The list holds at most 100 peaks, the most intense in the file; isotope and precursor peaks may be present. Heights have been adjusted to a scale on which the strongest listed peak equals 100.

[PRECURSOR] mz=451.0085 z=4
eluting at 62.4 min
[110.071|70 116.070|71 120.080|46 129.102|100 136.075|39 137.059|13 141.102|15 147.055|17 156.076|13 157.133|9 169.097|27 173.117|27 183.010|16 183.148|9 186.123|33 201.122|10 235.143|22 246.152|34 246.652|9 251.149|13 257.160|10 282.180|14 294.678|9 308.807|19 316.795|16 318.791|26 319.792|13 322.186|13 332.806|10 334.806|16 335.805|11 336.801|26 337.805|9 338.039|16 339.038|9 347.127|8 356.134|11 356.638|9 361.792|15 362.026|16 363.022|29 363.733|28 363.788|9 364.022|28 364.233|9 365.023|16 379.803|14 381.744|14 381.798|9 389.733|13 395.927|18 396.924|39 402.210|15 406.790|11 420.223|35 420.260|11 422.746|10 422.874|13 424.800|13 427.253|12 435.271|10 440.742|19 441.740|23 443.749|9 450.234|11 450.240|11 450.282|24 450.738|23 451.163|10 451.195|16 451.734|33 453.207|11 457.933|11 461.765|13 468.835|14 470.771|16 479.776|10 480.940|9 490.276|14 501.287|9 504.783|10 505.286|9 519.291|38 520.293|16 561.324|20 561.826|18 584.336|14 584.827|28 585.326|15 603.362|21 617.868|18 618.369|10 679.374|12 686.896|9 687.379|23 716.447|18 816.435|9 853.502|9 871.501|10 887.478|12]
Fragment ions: {"116.070": "y1", "110.071": "immonium H", "120.080": "b3-18^2", "136.075": "immonium Y", "519.291": "b5", "420.223": "b4", "584.827": "y11-17^2", "687.379": "b7", "603.362": "internal PAIAHL", "561.324": "b11^2", "617.868": "b12^2", "561.826": "b11^2 M+1", "520.293": "b5 M+1", "585.326": "y11-17^2 M+1", "402.210": "b4-18", "282.180": "internal PAI", "584.336": "y11-18^2", "490.276": "internal PAIAH", "322.186": "internal IAH", "427.253": "b9-18^2", "457.933": "b13^3", "504.783": "b10^2", "871.501": "b9", "618.369": "b12^2 M+1", "435.271": "internal IAHL", "257.160": "b3", "364.233": "internal HLI", "505.286": "b10^2 M+1"}
Peptide: AGKYVPAIAHLIHSLNP (high, 99%)
Theoretical neutral mass: 1800.0046 Da | Precursor mass error: +0.1 ppm | Intensity explained: 34% | Protein match: Probable serine carboxypeptidase CPVL (CPVL, Q9H3G5) | Protein positions: 206-222 | Neutral mass: 1800.005 Da

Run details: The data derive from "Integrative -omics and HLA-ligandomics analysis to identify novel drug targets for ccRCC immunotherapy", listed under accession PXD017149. organism=Homo sapiens. Sample details: material: tumor tissue; clinical group: clear cell renal cell carcinoma; extract: HLA class II peptides (Tü39 and L243 immunoprecipitation). Data were acquired on peptides that had not been treated with a protease. Precursors were fragmented using HCD; instrument: LTQ Orbitrap.